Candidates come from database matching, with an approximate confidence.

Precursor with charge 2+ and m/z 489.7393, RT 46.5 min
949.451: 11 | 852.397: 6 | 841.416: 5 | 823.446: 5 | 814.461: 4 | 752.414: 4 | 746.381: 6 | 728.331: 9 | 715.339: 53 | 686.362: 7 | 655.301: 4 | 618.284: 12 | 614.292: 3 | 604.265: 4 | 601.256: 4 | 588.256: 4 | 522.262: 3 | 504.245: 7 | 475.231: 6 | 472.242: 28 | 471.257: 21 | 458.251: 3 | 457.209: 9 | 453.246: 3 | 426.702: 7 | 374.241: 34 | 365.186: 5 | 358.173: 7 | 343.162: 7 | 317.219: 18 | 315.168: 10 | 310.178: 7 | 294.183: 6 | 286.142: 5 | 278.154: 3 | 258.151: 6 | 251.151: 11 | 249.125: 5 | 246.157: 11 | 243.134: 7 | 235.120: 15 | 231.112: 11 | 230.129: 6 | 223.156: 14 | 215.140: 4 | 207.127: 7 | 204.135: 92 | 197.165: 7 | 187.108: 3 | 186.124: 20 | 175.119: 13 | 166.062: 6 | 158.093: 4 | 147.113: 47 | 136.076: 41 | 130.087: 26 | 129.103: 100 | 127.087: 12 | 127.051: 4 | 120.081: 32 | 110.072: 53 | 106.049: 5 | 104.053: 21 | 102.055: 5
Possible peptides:
  HLSFESMK, very high, 99%
Theoretical neutral mass: 977.4641 Da; Precursor error: -0.0 ppm; Bonds covered: 5 of 7
Assigned peaks:
949.451: 11 unassigned | 852.397: 6 unassigned | 841.416: 5 y7 | 823.446: 5 unassigned | 814.461: 4 unassigned | 752.414: 4 unassigned | 746.381: 6 unassigned | 728.331: 9 y6 | 715.339: 53 unassigned | 686.362: 7 unassigned | 655.301: 4 unassigned | 618.284: 12 unassigned | 614.292: 3 b5 | 604.265: 4 unassigned | 601.256: 4 unassigned | 588.256: 4 unassigned | 522.262: 3 unassigned | 504.245: 7 unassigned | 475.231: 6 unassigned | 472.242: 28 unassigned | 471.257: 21 unassigned | 458.251: 3 unassigned | 457.209: 9 unassigned | 453.246: 3 unassigned | 426.702: 7 unassigned | 374.241: 34 unassigned | 365.186: 5 y3 | 358.173: 7 unassigned | 343.162: 7 unassigned | 317.219: 18 unassigned | 315.168: 10 unassigned | 310.178: 7 unassigned | 294.183: 6 unassigned | 286.142: 5 unassigned | 278.154: 3 y2 | 258.151: 6 unassigned | 251.151: 11 b2 | 249.125: 5 unassigned | 246.157: 11 unassigned | 243.134: 7 unassigned | 235.120: 15 unassigned | 231.112: 11 unassigned | 230.129: 6 unassigned | 223.156: 14 a2 | 215.140: 4 unassigned | 207.127: 7 unassigned | 204.135: 92 unassigned | 197.165: 7 unassigned | 187.108: 3 unassigned | 186.124: 20 unassigned | 175.119: 13 unassigned | 166.062: 6 unassigned | 158.093: 4 unassigned | 147.113: 47 y1 | 136.076: 41 unassigned | 130.087: 26 y1-NH3 | 129.103: 100 y1-H2O | 127.087: 12 unassigned | 127.051: 4 unassigned | 120.081: 32 imm F | 110.072: 53 imm H | 106.049: 5 unassigned | 104.053: 21 imm M | 102.055: 5 imm E
Probable second peptide in the scan: KIEFPHPNEEAR/3 at m/z 489.59, with y1 = 175.119 | y2 = 246.157 | y4 = 504.245 | y5 = 618.284 | y6 = 715.339 | b6 = 752.414 | y7 = 852.397 | y8 = 949.451

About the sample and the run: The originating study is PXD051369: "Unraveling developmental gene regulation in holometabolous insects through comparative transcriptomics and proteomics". The sample material stems from Bombyx mori. The sample: material: whole animal; time: pupa, day 3 post-pupation; stage: pupa. Protease used: trypsin. The instrument in this experiment was Orbitrap Exploris 480; ions were fragmented by HCD.